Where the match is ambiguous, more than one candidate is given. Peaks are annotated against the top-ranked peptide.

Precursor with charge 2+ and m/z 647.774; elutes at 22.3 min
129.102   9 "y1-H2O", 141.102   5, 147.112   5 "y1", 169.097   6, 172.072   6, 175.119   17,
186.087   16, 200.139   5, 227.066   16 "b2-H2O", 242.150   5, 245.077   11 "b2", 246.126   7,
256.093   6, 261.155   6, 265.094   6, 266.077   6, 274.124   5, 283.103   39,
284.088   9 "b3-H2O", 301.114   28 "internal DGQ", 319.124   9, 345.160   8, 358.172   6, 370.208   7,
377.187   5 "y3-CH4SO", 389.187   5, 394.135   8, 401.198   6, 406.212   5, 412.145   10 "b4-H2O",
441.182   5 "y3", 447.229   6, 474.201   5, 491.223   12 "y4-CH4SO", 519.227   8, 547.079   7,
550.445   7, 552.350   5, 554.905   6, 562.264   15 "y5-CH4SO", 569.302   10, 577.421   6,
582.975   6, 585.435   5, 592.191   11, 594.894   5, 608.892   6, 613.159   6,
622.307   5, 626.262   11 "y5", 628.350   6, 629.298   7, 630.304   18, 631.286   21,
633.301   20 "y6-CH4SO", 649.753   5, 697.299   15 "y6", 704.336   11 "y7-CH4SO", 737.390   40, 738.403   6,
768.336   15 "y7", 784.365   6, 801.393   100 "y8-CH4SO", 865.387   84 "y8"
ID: EDGQPAAANM(+15.99)M(+15.99)K
Reliability: 0.99
Theoretical neutral mass: 1293.5329 Da | Protein match: SCP domain-containing protein (g.18533, A0A1B6EJB9) | Measured neutral mass: 1293.533 Da | Residues whose order the peaks leave open: E1-D2, G3-Q4, A8-N9

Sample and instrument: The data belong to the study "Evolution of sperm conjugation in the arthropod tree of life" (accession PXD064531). Recorded for this sample: organism: Cuerna striata; material: spermatostyles (pooled from several males); extract: SDS-PAGE gel slice, in-gel tryptic digest; fraction: gel slice 4. The enzyme used for digestion was trypsin. Instrument of acquisition: Orbitrap Fusion Lumos.